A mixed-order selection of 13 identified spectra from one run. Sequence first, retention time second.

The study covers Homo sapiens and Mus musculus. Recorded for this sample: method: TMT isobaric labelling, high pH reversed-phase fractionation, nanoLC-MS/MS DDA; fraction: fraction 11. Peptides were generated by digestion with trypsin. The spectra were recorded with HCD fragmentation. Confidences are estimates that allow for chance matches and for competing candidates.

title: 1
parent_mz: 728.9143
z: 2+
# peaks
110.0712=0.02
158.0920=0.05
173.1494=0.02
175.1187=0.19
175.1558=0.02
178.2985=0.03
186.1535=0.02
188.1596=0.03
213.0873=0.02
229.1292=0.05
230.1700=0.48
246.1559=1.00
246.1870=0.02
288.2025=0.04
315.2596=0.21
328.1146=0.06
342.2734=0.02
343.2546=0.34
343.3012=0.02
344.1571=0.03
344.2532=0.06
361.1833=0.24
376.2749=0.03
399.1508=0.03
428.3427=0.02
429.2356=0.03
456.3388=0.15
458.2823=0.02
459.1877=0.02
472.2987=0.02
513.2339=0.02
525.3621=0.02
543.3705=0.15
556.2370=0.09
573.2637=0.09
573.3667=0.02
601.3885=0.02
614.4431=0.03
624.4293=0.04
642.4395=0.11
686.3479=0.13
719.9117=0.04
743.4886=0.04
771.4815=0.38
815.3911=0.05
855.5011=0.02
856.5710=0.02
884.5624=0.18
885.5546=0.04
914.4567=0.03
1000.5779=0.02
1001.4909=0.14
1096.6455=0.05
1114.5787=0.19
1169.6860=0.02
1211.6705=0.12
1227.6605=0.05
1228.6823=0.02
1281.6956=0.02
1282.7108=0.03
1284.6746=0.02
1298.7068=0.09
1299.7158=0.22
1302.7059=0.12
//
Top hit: (+229.16)-IISVELPDDAR, 99%
Identified fragments: y2 = 246.16 | tag ion = 230.17 | b5 = 771.48 | b1 = 343.25 | y3 = 361.18 | a1 = 315.26 | y10 = 1114.58 | y1 = 175.12 | b6 = 884.56 | b2 = 456.34 | b3 = 543.37 | y9 = 1001.49 | y6 = 686.35 | b9 = 1211.67 | b4 = 642.44 | y5 = 573.26 | y5-NH3 = 556.24 | internal PDD = 328.11 | y2-NH3 = 229.13 | b8 = 1096.65 | y7 = 815.39 | y1-NH3 = 158.09 | b4-H2O = 624.43 | a5 = 743.49 | prec-H2O 2+ = 719.91 | b10 = 1282.71 | a4 = 614.44 | internal PDDA = 399.15 | y8 = 914.46 | y3-NH3 = 344.16 | internal ISVE = 429.24 | b3-H2O = 525.36 | a6 = 856.57 | internal PD = 213.09 | y4-NH3 = 459.19 | a2 = 428.34
Elution time: 71.2 minutes

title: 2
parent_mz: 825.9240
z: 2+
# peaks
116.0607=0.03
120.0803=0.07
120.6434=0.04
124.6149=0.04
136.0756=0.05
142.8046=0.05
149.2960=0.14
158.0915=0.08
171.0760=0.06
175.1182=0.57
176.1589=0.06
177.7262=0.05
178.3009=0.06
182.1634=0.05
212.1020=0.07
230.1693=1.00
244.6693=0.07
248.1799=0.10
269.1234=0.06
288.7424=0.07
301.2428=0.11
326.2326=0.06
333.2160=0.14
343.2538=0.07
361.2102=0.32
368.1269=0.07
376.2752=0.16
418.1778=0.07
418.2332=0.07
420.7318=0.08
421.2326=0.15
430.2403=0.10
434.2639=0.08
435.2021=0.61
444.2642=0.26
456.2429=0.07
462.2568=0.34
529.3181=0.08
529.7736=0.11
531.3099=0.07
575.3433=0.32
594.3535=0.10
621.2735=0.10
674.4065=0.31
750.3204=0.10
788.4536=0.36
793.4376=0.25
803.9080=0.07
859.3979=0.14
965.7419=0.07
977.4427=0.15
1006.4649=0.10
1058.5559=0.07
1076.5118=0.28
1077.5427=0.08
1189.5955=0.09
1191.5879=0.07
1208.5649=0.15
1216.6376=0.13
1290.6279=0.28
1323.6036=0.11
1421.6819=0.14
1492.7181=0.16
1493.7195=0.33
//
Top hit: (+229.16)-MTIVNLEADMER, 99%
Identified fragments: tag ion = 230.17 | y3 = 435.20 | y1 = 175.12 | b5 = 788.45 | b2 = 462.26 | b1 = 361.21 | b3 = 575.34 | b4 = 674.41 | y11 = 1290.63 | y9 = 1076.51 | y8 = 977.44 | a1 = 333.22 | b9 = 1216.64 | y6 = 750.32 | y5 = 621.27 | y10 = 1189.60 | a2 = 434.26 | y1-NH3 = 158.09 | y3-NH3 = 418.18 | internal VNLE = 456.24
Elution time: 80.2 minutes

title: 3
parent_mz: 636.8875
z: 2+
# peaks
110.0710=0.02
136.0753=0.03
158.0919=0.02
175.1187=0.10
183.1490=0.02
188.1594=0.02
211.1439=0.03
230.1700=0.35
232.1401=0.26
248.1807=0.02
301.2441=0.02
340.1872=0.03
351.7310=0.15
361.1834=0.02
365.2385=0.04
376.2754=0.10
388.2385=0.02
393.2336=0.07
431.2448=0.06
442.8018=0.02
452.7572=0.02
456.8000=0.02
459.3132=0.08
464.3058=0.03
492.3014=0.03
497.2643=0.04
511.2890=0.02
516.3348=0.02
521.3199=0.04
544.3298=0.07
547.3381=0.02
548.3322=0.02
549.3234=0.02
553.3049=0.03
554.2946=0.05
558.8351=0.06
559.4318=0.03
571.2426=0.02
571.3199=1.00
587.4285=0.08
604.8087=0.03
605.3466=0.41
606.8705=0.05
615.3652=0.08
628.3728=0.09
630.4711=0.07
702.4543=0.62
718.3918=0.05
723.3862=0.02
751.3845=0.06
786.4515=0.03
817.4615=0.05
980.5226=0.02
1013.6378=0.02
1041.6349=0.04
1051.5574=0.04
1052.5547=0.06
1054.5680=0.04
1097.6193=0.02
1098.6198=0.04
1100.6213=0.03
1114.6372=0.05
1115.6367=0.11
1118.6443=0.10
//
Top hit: (+229.16)-K(+229.16)DPLEGR, 98%
Identified fragments: y5 = 571.32 | b2 = 702.45 | tag ion = 230.17 | y2 = 232.14 | y1 = 175.12 | prec-NH3 2+ = 628.37 | b1 = 587.43 | y5-NH3 = 554.29 | b5 = 1041.63 | b5 2+ = 521.32 | internal PL = 211.14 | a1 = 559.43 | y5-H2O = 553.30 | internal PLE = 340.19 | b4 2+ = 456.80 | internal PL-CO = 183.15 | a5 = 1013.64 | y3 = 361.18 | y1-NH3 = 158.09
Elution time: 27.3 minutes

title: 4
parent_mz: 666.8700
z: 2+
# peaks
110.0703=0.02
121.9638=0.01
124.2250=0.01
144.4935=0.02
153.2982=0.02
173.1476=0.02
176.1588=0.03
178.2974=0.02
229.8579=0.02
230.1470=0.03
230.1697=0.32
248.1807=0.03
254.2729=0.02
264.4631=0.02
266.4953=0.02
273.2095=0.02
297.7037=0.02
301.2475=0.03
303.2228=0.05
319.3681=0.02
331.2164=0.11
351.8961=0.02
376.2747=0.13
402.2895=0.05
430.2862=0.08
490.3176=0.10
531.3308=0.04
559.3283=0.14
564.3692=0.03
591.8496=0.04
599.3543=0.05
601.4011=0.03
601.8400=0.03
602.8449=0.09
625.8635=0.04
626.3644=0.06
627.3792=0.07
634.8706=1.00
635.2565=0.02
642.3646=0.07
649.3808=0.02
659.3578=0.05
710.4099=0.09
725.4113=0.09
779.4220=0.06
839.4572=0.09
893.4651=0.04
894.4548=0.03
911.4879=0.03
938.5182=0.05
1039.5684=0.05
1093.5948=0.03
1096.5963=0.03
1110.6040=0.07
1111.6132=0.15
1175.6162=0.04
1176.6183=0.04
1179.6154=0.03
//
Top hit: (+229.16)-TVEM(+15.99)HNK(+229.16), 99%
Identified fragments: prec-CH4SO 2+ = 634.87 | tag ion = 230.17 | b3 = 559.33 | y1 = 376.27 | b1 = 331.22 | y2 = 490.32 | y5-CH4SO = 839.46 | y4-CH4SO = 710.41 | b2 = 430.29 | y3 = 627.38 | b4-CH4SO = 642.36 | b5-CH4SO = 779.42 | a2 = 402.29 | y6-CH4SO = 938.52 | a1 = 303.22 | b6-CH4SO = 893.47 | a3 = 531.33 | imm. H = 110.07
Elution time: 16.7 minutes

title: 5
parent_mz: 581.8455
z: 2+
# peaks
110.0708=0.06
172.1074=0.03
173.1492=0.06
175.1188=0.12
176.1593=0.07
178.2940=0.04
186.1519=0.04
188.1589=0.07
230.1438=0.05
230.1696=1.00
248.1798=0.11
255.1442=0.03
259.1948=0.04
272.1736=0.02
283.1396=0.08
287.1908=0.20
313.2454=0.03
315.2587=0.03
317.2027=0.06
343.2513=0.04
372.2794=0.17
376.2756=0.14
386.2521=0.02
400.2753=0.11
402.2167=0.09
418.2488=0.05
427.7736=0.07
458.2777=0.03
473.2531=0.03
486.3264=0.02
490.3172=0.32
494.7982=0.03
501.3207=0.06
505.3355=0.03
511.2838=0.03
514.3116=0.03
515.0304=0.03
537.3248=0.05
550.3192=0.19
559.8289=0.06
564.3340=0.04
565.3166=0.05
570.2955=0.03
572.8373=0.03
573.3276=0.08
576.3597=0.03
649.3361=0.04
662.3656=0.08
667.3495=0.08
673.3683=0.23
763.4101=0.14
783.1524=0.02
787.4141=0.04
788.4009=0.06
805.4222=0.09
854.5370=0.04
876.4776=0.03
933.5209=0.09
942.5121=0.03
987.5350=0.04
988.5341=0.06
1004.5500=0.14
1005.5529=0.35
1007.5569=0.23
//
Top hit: (+229.16)-GITGDNK(+229.16), 90%
Identified fragments: tag ion = 230.17 | y2 = 490.32 | b5 = 673.37 | b1 = 287.19 | a2 = 372.28 | y5 = 763.41 | y1 = 376.28 | b2 = 400.28 | prec-NH3 2+ = 573.33 | y4 = 662.37 | b3 = 501.32 | b6 = 787.41 | a1 = 259.19 | prec-H2O 2+ = 572.84
Elution time: 24.5 minutes

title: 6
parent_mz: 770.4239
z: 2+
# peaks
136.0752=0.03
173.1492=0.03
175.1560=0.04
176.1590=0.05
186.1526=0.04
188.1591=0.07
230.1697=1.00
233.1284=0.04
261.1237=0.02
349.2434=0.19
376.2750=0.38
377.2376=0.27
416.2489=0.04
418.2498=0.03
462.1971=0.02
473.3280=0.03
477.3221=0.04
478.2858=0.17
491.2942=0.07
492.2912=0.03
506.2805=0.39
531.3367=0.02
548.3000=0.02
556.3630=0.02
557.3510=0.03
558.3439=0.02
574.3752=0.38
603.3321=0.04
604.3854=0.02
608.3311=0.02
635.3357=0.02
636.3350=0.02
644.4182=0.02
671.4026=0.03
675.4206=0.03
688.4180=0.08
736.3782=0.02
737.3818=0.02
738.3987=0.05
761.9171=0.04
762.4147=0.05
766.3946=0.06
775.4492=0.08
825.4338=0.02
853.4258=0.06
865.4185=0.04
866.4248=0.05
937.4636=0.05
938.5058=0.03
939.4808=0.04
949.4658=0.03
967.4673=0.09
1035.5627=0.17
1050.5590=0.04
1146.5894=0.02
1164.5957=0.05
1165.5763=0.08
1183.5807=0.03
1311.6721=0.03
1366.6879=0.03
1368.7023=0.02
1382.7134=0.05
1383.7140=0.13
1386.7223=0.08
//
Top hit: (+229.16)-FNGSTEALDK(+229.16), 99%
Identified fragments: tag ion = 230.17 | y1 = 376.28 | b1 = 377.24 | a1 = 349.24 | y2 = 491.29 | prec-NH3 2+ isotope = 762.41 | b6 isotope = 866.42 | b6 = 865.42 | prec-NH3 2+ = 761.92 | y4 = 675.42 | b3 = 548.30 | y9-NH3 = 1146.59 | b5 = 736.38 | y3 = 604.39 | b4 = 635.34
Probable second peptide in the scan: (+229.16)-FEPYSNPTK(+229.16)/2 at m/z 770.92, with y2 = 477.32 | b2 = 506.28 | y3 = 574.38 | b3 = 603.33 | y4 = 688.42 | b4 = 766.39 | y5 = 775.45 | b5 = 853.43 | y6 = 938.51 | b6 = 967.47 | y7 = 1035.56 | b8 = 1165.58
Elution time: 48.9 minutes

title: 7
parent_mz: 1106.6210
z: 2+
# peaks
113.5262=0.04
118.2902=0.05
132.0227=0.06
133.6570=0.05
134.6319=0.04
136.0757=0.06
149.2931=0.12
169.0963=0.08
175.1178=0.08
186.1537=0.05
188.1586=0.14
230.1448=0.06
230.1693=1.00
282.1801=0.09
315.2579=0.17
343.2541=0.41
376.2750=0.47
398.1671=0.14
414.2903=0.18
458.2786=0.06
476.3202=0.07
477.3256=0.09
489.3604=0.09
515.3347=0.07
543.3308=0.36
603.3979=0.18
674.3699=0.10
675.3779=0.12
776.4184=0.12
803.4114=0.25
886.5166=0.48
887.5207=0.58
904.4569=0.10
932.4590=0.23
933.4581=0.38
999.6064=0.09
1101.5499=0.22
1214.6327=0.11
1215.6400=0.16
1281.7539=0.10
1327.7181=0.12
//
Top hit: (+229.16)-LAEMEEPALLPGENIK(+229.16), 99%
Identified fragments: tag ion = 230.17 | y6 = 886.52 | y1 = 376.28 | b1 = 343.25 | b3 = 543.33 | b5 = 803.41 | b6 = 932.46 | b2 = 414.29 | y3 = 603.40 | a1 = 315.26 | internal PGEN = 398.17 | a6 = 904.46 | b4 = 674.37 | internal PAL = 282.18 | y7 = 999.61 | y2 = 489.36 | internal PA = 169.10 | a3 = 515.33
Elution time: 84.0 minutes

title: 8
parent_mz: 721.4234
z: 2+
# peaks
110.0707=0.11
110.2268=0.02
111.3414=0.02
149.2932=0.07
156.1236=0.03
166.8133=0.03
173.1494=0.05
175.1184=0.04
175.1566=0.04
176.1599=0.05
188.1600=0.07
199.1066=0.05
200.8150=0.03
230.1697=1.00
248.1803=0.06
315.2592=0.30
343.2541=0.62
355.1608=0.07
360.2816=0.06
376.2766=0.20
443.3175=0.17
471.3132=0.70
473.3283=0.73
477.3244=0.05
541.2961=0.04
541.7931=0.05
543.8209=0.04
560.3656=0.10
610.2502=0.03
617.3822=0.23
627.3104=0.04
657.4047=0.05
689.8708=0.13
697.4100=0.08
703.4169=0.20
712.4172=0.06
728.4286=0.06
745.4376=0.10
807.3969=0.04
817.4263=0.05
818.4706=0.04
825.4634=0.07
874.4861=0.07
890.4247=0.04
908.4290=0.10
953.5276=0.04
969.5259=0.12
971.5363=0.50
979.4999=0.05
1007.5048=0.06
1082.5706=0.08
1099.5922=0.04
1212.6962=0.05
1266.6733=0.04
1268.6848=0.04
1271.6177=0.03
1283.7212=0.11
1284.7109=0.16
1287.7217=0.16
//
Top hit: (+229.16)-LQPEQGSPK(+229.16), 99%
Identified fragments: tag ion = 230.17 | y2 = 473.33 | b2 = 471.31 | b1 = 343.25 | y7 = 971.54 | a1 = 315.26 | y4 = 617.38 | y1 = 376.28 | a2 = 443.32 | b7 = 969.53 | y3 = 560.37 | y5 = 745.44 | b4 = 697.41 | y8-NH3 = 1082.57 | y6 = 874.49 | internal QPE = 355.16 | b5 = 825.46 | prec-H2O 2+ = 712.42 | y8-NH3 2+ = 541.79 | y8 = 1099.59 | y8-H2O 2+ = 541.30 | y7-H2O = 953.53
Elution time: 31.2 minutes

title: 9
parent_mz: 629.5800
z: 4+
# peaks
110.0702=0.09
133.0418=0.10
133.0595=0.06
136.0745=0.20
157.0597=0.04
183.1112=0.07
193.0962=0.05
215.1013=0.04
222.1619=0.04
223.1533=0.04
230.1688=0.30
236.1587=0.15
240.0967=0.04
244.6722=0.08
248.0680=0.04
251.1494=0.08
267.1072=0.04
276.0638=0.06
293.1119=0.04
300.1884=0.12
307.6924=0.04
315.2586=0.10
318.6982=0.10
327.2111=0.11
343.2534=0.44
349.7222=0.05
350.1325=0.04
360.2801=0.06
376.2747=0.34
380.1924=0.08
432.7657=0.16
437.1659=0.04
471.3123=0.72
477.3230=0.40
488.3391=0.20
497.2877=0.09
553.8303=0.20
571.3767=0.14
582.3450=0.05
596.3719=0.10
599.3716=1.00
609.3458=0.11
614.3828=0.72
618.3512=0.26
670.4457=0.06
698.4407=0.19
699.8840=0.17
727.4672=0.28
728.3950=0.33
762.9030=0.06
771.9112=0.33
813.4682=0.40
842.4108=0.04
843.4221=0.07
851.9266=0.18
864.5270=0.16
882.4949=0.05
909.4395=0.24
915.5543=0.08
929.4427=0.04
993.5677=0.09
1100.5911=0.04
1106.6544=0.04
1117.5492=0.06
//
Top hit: (+229.16)-IQQVDC(+57.02)SGYELEHLHTK(+229.16), 99%
Identified fragments: b3 = 599.37 | b2 = 471.31 | y3 = 614.38 | b1 = 343.25 | y2 = 477.32 | b5 = 813.47 | y1 = 376.27 | y11 2+ = 771.91 | y10 2+ = 728.40 | tag ion = 230.17 | y4 = 727.47 | y8 2+ = 618.35 | y13 2+ = 909.44 | y7 2+ = 553.83 | imm. Y = 136.07 | b4 = 698.44 | y12 2+ = 851.93 | y9 2+ = 699.88 | y5 2+ = 432.77 | y5 = 864.53 | a3 = 571.38 | y8-H2O 2+ = 609.35 | a1 = 315.26 | y3-H2O = 596.37 | imm. C(cam) = 133.04 | imm. H = 110.07 | y6 2+ = 497.29 | y6 = 993.57 | internal LEH = 380.19 | internal HL = 251.15 | y11-H2O 2+ = 762.90 | b8 = 1117.55 | internal DC(+57.02) = 276.06 | a4 = 670.45 | b3-NH3 = 582.35 | internal VD = 215.10 | y7 = 1106.65 | internal HL-CO = 223.15 | internal GYE = 350.13 | internal C(+57.02)S = 248.07 | internal EH = 267.11 | internal SGYE = 437.17 | y3 2+ = 307.69 | internal YE = 293.11
Elution time: 54.9 minutes

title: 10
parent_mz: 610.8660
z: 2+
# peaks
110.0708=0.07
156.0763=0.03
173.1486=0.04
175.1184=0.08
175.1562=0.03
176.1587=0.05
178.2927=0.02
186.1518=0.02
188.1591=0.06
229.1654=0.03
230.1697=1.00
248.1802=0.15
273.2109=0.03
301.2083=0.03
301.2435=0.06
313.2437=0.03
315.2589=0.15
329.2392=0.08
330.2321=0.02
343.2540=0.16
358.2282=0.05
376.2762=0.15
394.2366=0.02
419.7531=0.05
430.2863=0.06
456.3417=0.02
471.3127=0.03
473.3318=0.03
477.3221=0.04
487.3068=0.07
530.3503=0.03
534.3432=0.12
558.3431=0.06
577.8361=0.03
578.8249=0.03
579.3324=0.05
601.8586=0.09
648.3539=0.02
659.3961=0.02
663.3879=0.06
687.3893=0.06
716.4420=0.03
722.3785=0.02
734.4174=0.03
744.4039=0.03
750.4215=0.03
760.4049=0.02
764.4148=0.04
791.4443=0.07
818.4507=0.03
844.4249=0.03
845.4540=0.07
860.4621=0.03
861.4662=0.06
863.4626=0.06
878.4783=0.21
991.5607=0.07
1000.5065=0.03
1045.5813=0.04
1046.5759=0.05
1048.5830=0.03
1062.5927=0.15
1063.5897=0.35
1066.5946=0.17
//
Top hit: (+229.16)-ISGAEGTK(+229.16), 99%
Identified fragments: tag ion = 230.17 | y7 = 878.48 | b1 = 343.25 | y1 = 376.28 | a1 = 315.26 | y3 = 534.34 | prec-H2O 2+ = 601.86 | y6 = 791.44 | b3 = 487.31 | b7 = 845.45 | b4 = 558.34 | b5 = 687.39 | y4 = 663.39 | b2 = 430.29 | y2 = 477.32 | b6 = 744.40 | y7-H2O = 860.46 | y5 = 734.42 | a4 = 530.35 | a5 = 659.40
Elution time: 27.5 minutes

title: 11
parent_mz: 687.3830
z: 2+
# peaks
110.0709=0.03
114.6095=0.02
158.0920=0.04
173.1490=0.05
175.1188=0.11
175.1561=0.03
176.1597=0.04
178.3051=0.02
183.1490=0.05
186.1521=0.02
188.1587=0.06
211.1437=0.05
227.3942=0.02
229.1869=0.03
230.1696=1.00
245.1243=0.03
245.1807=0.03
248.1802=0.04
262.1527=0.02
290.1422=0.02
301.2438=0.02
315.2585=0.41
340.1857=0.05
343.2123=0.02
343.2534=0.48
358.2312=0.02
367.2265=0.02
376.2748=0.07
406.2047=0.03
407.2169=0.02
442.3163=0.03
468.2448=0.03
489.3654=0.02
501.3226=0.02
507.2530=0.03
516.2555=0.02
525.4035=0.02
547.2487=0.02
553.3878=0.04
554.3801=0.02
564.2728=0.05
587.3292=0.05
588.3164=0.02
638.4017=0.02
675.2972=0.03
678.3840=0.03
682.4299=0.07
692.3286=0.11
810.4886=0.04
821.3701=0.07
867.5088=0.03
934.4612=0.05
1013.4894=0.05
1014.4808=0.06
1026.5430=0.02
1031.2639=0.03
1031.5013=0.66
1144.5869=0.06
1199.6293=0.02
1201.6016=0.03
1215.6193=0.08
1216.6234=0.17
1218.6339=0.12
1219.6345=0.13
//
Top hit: (+229.16)-LPLEQGTGSSR, 99%
Identified fragments: tag ion = 230.17 | y10 = 1031.50 | b1 = 343.25 | a1 = 315.26 | y7 = 692.33 | y1 = 175.12 | y8 = 821.37 | b4 = 682.43 | y10-NH3 = 1014.48 | y10-H2O = 1013.49 | y6 = 564.27 | internal PL-CO = 183.15 | y9 = 934.46 | internal PLE = 340.19 | internal PL = 211.14 | b5 = 810.49 | b3 = 553.39 | y1-NH3 = 158.09 | b6 = 867.51 | y2-NH3 = 245.12 | internal PLEQ = 468.24 | y4 = 406.20 | y5 = 507.25 | y7-NH3 = 675.30 | prec-H2O 2+ = 678.38 | b10 = 1199.63 | y10 2+ = 516.26 | a3 = 525.40 | y2 = 262.15 | y6-NH3 = 547.25
Elution time: 41.4 minutes

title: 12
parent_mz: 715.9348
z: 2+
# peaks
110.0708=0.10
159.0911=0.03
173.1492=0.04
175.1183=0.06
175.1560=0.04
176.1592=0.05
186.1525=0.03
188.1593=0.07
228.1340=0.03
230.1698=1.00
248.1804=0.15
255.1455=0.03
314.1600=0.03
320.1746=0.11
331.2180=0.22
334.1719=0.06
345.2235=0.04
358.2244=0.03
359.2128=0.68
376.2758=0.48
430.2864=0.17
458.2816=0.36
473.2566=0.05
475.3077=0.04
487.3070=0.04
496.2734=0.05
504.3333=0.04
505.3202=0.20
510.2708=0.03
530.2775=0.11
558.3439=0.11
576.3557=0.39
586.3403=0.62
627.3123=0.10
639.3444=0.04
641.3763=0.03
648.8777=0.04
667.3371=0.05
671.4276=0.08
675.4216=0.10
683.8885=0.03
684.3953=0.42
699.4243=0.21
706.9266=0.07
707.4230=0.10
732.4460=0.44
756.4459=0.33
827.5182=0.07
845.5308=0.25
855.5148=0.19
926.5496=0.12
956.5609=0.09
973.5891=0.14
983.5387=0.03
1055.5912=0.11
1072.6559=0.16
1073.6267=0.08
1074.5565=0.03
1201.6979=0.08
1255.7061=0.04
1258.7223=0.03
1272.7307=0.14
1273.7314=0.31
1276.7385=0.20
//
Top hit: (+229.16)-EVQLGVAEK(+229.16), 99%
Identified fragments: tag ion = 230.17 | b1 = 359.21 | b3 = 586.34 | y1 = 376.28 | y5 = 732.45 | y3 = 576.36 | b2 = 458.28 | b5 = 756.45 | y6 = 845.53 | a1 = 331.22 | b4 = 699.42 | y2 = 505.32 | b6 = 855.51 | a2 = 430.29 | y8 = 1072.66 | y7 = 973.59 | b7 = 926.55 | a3 = 558.34 | b8 = 1055.59 | y4 = 675.42 | prec-NH3 2+ = 707.42 | y7-NH3 = 956.56 | a4 = 671.43 | prec-H2O 2+ = 706.93 | y6-H2O = 827.52 | y2-H2O = 487.31 | internal VQ = 228.13
Elution time: 50.7 minutes

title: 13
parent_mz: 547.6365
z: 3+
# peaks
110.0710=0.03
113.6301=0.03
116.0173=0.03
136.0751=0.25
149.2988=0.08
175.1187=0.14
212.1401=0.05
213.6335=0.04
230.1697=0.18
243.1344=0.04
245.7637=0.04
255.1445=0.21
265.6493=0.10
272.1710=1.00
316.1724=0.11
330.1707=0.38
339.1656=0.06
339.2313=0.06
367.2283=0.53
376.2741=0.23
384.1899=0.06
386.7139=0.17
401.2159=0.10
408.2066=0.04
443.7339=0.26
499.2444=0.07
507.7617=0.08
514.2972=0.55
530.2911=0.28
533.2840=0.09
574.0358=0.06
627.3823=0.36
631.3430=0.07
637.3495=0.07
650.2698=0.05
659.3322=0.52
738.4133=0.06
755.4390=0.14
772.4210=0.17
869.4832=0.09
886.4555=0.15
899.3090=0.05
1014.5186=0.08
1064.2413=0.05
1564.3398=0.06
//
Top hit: (+229.16)-HYELNQLLEPR, 99%
Identified fragments: y2 = 272.17 | y4 = 514.30 | b1 = 367.23 | b3 = 659.33 | b3 2+ = 330.17 | y5 = 627.38 | b2 = 530.29 | b5 2+ = 443.73 | imm. Y = 136.08 | y2-NH3 = 255.14 | tag ion = 230.17 | b4 = 772.42 | b4 2+ = 386.71 | b5 = 886.46 | y6 = 755.44 | y1 = 175.12 | b2 2+ = 265.65 | y3 = 401.22 | y7 = 869.48 | b6 2+ = 507.76 | b6 = 1014.52 | b6-NH3 2+ = 499.24 | a3 = 631.34 | y6-NH3 = 738.41 | y3-NH3 = 384.19 | a1 = 339.23 | internal EL = 243.13 | imm. H = 110.07
Elution time: 60.4 minutes